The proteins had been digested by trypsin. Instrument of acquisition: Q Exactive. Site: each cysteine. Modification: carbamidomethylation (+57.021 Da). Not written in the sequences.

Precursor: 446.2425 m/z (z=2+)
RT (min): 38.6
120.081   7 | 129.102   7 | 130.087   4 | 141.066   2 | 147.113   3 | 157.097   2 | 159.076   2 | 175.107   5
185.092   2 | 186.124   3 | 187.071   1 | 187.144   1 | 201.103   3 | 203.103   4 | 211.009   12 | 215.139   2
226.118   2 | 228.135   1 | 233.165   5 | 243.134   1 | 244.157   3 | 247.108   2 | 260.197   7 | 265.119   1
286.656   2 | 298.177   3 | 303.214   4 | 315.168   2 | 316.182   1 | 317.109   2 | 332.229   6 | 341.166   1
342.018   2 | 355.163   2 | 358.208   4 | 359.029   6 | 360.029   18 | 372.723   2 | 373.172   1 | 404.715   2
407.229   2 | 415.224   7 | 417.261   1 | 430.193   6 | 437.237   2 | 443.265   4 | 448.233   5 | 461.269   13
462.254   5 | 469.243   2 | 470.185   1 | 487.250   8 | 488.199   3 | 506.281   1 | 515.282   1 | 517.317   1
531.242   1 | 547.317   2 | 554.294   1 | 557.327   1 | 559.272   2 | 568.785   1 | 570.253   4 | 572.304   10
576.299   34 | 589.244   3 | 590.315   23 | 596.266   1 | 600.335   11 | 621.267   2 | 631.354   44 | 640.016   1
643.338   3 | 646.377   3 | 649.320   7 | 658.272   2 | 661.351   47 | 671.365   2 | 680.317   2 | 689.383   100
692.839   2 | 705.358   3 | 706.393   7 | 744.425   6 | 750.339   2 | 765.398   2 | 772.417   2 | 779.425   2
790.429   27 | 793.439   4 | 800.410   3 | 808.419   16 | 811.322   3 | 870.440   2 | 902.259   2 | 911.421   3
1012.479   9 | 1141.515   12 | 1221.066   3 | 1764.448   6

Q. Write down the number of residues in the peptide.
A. Its length is 8 residues.

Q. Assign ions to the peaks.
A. 147.113 is y1 +K; 260.197 is y2 +L; 462.254 is y4 +SD; 576.299 is y5 +N; 689.383 is y6 +L; 790.429 is y7 +T; 203.103 is b2 +TT; 129.102 is y1-H2O; 130.087 is y1-NH3; 559.272 is y5-NH3; 772.417 is y7-H2O; 185.092 is b2-H2O; 298.177 is b3-H2O; 175.107 is a2; 437.237 is precursor-H2O++; 315.168 is internal LNS; 317.109 is internal NSD; 430.193 is internal LNSD

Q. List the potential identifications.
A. TTLNSDLK [0.99]

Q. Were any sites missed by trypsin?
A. None were missed.

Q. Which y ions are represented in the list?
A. y1, y2, y4, y5, y6 and y7.

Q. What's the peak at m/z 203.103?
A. m/z 203.103 corresponds to b2, i.e. the first 2 residues (TT), charge 1+.